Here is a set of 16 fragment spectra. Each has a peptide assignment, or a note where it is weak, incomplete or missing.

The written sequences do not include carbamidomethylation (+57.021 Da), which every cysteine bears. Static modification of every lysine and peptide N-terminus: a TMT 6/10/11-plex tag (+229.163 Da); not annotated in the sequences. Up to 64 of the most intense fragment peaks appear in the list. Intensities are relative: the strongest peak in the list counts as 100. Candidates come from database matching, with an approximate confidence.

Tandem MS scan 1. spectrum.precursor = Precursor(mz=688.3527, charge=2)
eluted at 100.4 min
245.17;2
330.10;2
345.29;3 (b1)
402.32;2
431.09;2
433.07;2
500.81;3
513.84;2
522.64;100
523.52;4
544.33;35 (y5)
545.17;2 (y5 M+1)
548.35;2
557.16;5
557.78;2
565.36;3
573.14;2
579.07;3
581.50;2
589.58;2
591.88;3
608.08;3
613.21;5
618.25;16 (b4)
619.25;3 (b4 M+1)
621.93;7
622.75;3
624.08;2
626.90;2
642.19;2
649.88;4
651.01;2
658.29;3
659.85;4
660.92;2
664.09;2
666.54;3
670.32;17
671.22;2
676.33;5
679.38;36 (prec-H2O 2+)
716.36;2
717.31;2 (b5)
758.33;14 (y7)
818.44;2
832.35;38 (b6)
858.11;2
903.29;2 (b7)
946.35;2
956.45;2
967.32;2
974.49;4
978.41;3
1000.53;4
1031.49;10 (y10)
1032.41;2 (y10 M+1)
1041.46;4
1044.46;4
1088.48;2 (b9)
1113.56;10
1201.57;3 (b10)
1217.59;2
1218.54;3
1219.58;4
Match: N(deam)GTDVDAANLR, probability 98%
Taxon: Rattus norvegicus

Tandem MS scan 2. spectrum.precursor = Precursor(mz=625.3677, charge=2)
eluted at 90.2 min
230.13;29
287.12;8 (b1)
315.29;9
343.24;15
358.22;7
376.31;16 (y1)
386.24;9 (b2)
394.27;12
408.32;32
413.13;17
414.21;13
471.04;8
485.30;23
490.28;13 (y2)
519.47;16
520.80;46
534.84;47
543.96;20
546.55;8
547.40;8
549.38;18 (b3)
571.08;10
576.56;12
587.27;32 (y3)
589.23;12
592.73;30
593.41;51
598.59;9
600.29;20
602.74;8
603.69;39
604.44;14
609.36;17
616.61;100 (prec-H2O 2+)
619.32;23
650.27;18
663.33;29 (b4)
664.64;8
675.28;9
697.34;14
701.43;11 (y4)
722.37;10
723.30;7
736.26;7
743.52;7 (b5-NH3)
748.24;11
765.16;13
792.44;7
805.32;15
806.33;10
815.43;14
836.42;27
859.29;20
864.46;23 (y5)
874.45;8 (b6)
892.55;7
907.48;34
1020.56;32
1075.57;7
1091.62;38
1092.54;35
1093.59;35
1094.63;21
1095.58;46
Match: GVYNPNK, probability 99%

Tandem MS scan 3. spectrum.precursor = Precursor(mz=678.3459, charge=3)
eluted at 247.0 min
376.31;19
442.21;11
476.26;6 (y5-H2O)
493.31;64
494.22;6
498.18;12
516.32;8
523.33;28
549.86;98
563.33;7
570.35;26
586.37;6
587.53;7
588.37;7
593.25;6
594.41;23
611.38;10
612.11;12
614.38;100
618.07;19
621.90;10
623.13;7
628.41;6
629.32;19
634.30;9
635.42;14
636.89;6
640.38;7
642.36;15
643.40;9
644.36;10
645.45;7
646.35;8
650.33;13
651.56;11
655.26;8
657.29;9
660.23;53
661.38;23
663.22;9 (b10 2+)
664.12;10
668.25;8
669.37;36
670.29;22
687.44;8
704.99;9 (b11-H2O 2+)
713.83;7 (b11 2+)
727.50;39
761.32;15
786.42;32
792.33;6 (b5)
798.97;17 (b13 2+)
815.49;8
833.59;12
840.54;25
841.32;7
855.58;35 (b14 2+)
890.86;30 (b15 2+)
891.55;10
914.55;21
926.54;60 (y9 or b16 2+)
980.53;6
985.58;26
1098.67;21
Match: LAACFLDSM(ox)ATLGLAAY, probability 70% or something unlisted, probability 30%

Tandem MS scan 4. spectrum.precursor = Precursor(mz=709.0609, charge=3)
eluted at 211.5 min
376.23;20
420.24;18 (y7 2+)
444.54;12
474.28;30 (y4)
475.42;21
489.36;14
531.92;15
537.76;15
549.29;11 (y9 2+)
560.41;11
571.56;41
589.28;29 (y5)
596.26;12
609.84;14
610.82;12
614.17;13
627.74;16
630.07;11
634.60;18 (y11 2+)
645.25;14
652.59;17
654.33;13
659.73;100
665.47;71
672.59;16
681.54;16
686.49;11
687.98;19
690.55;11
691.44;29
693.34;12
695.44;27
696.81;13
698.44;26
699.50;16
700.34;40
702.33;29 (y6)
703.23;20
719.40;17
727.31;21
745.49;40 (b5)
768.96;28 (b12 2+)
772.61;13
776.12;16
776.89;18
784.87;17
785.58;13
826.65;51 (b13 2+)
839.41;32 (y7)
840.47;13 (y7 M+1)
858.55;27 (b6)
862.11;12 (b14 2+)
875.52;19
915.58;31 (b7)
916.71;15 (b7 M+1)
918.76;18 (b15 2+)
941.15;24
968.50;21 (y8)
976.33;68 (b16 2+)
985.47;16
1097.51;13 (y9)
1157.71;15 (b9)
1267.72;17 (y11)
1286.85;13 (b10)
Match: ISTTLIGLEEHLN(deam)ALDR, probability 99%
Taxon: Rattus norvegicus

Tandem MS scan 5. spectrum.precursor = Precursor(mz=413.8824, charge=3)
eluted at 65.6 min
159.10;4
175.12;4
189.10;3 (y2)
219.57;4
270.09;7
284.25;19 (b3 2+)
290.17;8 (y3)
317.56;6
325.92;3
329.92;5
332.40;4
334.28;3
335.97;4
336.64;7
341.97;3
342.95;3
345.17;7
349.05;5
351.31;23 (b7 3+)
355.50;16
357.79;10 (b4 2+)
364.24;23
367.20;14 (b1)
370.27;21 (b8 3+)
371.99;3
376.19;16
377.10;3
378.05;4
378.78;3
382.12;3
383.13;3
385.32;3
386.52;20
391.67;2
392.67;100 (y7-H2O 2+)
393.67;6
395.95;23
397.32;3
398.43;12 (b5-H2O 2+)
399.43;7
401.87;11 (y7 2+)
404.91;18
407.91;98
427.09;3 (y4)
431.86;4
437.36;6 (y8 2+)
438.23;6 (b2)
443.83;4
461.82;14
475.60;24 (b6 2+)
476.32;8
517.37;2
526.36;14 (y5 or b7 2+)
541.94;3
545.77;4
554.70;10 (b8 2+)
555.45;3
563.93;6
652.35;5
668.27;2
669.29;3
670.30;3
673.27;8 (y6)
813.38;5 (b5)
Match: HAEM(ox)VHTGL, probability 99%
Taxon: Rattus norvegicus

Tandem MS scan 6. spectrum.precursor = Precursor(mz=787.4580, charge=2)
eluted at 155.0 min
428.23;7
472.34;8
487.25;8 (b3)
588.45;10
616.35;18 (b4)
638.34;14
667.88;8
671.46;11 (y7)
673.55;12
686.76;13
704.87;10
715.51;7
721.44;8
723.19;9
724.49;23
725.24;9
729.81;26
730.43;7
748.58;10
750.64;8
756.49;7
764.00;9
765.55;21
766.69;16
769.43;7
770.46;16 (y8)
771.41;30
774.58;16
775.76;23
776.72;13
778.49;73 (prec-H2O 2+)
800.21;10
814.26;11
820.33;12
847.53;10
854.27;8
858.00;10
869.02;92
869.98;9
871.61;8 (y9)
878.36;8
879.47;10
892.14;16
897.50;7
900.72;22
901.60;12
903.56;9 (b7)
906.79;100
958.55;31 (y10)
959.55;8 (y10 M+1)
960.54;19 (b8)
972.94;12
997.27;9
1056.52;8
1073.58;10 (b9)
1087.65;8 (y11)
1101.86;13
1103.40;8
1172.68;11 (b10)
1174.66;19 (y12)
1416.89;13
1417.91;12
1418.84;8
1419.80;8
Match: GLSESTVGIVGLGR, probability 99%

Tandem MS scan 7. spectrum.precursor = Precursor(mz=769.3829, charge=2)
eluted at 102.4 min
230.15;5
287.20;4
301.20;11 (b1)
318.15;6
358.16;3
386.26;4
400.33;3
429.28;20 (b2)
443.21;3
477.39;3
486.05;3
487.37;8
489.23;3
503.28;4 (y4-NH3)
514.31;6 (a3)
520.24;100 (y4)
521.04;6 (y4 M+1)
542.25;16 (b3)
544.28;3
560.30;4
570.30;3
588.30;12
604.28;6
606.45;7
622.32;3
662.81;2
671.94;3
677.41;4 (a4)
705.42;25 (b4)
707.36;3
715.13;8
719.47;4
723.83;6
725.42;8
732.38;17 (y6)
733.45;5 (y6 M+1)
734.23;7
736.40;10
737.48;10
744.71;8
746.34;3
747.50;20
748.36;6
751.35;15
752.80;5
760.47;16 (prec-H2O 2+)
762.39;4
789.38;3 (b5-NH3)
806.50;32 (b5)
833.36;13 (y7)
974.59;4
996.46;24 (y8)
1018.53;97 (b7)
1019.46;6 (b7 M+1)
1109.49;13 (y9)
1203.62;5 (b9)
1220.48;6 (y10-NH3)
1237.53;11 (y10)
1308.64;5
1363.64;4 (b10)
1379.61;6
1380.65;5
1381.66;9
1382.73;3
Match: AQLYTPDGQCR, probability 99%
Taxon: Rattus norvegicus

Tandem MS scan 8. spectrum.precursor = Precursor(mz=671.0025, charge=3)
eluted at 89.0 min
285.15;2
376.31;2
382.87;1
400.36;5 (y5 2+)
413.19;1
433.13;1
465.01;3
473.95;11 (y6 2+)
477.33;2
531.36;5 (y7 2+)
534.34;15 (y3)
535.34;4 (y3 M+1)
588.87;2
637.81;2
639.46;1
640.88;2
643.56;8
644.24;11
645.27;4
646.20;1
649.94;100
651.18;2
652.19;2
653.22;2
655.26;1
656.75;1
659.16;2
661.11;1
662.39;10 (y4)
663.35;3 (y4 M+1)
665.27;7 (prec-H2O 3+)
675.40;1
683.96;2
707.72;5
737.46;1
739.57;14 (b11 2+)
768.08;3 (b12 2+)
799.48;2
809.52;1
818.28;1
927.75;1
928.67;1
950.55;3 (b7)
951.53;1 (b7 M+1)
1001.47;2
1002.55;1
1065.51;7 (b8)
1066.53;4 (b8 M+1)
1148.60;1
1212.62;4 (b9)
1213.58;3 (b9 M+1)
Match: M(ox)GSQSVDDFHQGTK, probability 99%
Taxon: Rattus norvegicus

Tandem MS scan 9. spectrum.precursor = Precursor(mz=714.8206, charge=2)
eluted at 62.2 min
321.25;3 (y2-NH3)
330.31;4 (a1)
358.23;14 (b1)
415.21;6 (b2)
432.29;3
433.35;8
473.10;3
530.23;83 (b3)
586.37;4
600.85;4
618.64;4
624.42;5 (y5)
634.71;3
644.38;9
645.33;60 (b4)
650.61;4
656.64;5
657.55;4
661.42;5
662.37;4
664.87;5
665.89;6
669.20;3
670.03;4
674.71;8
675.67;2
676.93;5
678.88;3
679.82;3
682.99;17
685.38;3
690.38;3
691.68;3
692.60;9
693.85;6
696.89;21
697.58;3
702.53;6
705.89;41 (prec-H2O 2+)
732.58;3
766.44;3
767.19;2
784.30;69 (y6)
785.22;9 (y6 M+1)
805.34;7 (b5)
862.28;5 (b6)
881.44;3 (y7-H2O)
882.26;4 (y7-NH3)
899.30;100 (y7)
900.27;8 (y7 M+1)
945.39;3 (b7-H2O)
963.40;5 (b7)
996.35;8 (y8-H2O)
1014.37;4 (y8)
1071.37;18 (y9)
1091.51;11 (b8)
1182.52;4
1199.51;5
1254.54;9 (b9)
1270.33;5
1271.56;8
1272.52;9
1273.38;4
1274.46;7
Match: QGN(deam)DCGTQYR, probability 99%
Taxon: Rattus norvegicus

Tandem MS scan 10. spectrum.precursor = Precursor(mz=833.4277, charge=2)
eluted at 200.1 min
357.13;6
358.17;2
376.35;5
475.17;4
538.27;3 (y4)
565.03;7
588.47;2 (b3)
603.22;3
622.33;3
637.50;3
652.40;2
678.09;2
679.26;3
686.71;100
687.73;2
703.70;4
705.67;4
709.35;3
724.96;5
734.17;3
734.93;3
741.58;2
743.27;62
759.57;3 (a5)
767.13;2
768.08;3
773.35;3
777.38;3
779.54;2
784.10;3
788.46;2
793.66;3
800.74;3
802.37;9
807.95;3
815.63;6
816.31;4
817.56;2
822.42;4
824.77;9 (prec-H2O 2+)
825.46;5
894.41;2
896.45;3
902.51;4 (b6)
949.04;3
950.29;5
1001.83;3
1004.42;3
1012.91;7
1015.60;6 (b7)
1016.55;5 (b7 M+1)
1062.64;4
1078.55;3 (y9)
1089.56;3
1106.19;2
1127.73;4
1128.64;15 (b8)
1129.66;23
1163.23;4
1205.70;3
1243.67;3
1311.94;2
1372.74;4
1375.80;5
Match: QTEQADLINELY, probability 80% or something unlisted, probability 20%

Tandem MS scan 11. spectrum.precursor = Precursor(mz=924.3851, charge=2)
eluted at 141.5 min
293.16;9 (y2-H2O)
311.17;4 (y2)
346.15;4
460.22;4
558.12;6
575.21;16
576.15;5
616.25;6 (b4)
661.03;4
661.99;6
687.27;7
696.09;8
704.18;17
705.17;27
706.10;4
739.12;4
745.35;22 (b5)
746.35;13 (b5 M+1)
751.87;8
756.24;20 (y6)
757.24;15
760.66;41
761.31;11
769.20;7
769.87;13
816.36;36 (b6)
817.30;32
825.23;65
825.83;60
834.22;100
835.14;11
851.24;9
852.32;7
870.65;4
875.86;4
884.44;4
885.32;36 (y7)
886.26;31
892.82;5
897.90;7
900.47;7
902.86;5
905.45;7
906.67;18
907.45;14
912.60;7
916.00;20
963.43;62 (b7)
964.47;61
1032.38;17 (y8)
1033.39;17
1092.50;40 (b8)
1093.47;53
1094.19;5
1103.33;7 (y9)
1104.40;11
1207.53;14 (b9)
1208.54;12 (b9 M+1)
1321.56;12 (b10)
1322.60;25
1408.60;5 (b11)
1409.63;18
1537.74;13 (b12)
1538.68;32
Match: AADEEAFEDNSEEY, probability 99%
Taxon: Rattus norvegicus

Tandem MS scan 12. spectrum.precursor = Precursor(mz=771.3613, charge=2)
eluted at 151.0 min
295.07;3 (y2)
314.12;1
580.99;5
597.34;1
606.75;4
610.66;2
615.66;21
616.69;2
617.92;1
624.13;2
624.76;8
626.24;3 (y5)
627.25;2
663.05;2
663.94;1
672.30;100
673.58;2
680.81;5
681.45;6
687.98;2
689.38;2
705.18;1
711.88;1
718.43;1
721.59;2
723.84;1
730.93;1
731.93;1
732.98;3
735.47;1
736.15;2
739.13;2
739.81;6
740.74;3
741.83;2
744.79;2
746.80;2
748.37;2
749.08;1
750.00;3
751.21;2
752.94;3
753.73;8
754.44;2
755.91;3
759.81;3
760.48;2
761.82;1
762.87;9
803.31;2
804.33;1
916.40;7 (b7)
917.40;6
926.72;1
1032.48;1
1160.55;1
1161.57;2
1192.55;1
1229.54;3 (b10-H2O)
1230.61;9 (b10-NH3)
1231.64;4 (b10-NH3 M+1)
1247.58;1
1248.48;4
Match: NGSEADIDESLY, probability 75% or something unlisted, probability 25%

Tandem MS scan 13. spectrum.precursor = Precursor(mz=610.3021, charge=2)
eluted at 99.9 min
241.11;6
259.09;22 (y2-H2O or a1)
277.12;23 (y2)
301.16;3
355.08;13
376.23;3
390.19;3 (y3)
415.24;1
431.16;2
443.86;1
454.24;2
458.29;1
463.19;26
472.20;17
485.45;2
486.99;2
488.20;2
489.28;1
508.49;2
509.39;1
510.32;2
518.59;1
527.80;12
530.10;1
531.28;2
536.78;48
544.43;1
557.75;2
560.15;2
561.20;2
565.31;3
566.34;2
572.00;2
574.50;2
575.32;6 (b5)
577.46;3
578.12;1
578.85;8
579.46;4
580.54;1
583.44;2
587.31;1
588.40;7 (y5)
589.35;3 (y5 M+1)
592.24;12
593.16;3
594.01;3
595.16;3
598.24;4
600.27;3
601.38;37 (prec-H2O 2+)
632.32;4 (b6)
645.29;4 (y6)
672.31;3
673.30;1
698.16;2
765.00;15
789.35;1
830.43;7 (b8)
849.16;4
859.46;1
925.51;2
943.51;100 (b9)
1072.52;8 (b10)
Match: GGSGSGPTIEE, probability 99%
Taxon: Rattus norvegicus

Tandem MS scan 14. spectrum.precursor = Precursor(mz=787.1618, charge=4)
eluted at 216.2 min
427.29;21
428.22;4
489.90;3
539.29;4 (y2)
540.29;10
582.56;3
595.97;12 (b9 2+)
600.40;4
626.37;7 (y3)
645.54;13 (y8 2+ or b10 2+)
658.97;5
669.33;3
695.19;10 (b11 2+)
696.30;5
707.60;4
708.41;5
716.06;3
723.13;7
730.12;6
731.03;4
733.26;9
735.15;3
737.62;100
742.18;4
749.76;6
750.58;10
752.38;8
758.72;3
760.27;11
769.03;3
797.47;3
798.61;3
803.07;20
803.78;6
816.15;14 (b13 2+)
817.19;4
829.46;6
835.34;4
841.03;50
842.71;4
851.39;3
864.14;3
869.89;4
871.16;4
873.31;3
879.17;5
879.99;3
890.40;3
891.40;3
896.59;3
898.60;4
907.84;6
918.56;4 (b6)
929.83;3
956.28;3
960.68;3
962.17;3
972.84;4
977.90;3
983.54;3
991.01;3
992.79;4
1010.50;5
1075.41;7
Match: YAELLVSQGVVNQPEYEEEISKY, probability 75% or something unlisted, probability 25%

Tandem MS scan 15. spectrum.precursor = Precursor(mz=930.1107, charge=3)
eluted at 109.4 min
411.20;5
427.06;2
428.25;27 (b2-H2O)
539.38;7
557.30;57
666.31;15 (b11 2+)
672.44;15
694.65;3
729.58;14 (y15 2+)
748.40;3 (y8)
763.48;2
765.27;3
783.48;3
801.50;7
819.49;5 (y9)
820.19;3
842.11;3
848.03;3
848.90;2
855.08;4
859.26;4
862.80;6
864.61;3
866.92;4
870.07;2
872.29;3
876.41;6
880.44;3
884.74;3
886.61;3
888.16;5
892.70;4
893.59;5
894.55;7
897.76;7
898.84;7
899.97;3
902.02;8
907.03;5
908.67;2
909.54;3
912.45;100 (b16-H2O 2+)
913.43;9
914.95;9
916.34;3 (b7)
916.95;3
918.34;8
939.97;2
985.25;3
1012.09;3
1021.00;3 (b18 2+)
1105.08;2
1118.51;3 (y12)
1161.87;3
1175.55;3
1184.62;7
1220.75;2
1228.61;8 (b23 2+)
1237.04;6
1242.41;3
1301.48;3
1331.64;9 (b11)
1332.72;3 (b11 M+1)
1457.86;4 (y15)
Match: SEGQLN(deam)GETNAPIEGNQAGDTAASAR, probability 80% or something unlisted, probability 20%

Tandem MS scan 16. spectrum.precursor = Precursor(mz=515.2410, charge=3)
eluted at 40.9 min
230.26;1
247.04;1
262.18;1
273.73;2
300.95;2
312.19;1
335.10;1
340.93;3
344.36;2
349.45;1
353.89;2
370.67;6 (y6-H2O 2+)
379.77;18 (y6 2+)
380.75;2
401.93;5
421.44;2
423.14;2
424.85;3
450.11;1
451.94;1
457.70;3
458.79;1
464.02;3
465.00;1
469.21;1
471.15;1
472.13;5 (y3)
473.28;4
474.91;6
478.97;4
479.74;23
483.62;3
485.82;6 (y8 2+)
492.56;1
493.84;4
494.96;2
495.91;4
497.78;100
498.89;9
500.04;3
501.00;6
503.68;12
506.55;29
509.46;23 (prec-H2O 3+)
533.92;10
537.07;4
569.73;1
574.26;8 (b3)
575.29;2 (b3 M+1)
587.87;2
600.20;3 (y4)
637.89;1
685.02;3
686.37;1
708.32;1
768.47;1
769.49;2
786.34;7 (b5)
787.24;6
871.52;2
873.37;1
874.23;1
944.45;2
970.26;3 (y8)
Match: NETPDGTQCHR, probability 99%
Taxon: Rattus norvegicus

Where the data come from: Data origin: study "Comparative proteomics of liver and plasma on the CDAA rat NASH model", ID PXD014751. The specimen is from Rattus norvegicus. Sample details: strain: Han Wistar (RjHan:WI); time: 12 weeks on diet; diet: CDAA and CSAA animals mixed in one TMT plex. Digest: trypsin. The mass spectrometer used was Orbitrap Fusion Lumos, with CID as the fragmentation method. Fragment m/z values are accurate only to about 0.5.